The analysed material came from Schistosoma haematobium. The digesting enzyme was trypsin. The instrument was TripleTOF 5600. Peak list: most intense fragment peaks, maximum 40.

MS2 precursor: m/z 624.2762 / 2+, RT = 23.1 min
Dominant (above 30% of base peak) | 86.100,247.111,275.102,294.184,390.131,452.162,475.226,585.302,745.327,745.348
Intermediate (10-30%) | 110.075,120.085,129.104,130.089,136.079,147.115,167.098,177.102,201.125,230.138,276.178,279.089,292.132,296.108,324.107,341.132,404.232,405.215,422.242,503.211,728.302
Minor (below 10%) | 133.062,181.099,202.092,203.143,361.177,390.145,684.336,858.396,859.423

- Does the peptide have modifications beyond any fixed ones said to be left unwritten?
  Yes, as follows: cyclisation to pyroglutamate on the N-terminus and carbamidomethylation on C5.

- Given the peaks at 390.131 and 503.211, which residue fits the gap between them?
  The step is 113.080; leucine or isoleucine (L/I) has residue mass 113.084 and matches it.

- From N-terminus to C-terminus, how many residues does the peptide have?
  Residue count: 9.

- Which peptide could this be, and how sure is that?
  [Gln->pyro-Glu]-QYDIC[Carbamidomethyl]YQFK, 0.99

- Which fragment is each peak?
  {"y(1)-H2O": 129.104, "y(1)": 147.115, "a(2)": 247.111, "b(2)": 275.102, "internal YQ": 292.132, "y(2)": 294.184, "b(3)": 390.131, "y(3)-H2O": 404.232, "y(3)-NH3": 405.215, "y(3)": 422.242, "internal C[Carbamidomethyl]YQ": 452.162, "b(4)": 503.211, "y(4)": 585.302, "y(5)-NH3": 728.302, "y(5)": 745.327}

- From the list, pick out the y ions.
  y1, y2, y3, y4 and y5.